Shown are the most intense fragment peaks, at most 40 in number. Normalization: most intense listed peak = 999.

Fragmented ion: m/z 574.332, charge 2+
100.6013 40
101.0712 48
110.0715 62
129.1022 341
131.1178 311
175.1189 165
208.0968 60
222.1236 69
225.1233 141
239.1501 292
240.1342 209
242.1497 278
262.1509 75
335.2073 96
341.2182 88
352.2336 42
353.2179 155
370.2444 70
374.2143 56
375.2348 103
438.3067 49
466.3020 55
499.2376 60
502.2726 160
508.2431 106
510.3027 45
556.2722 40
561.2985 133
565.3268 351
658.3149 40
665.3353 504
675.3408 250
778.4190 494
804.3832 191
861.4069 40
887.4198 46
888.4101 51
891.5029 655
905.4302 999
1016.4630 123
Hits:
1. QKLLYQQAR, 99%
Modified residues: none
Explained intensity: 47%
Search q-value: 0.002
Source protein: Ryanodine receptor 2 (RYR2, Q92736)
Location: 3722-3730
Taxon: Homo sapiens
Measured neutral mass: 1146.649 Da
Labelled peaks:
| m/z | ion |
|---|---|
| 101.0712 | a1 |
| 175.1189 | y1 |
| 239.1501 | b2-H2O |
| 240.1342 | b2-NH3 |
| 352.2336 | b3-H2O |
| 353.2179 | b3-NH3 |
| 370.2444 | b3 |
| 374.2143 | y3 |
| 466.3020 | b4-NH3 |
| 502.2726 | y4 |
| 510.3027 | y8++ |
| 565.3268 | prec-H2O++ |
| 665.3353 | y5 |
| 778.4190 | y6 |
| 891.5029 | y7 |
Looks chimeric with: LQTENGELSR, 2+, precursor 573.79. Ions: b2 242.1497, y2 262.1509, y3 375.2348, y5 561.2985, y6 675.3408, y7 804.3832, y8 905.4302

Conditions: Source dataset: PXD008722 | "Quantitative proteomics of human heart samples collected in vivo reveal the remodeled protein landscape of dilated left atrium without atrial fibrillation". Species of origin: Homo sapiens. The sample: material: right atrium biopsy; clinical group: mitral valve regurgitation; fraction: 1. The digestion used trypsin. Instrument: Q Exactive; fragmentation: HCD.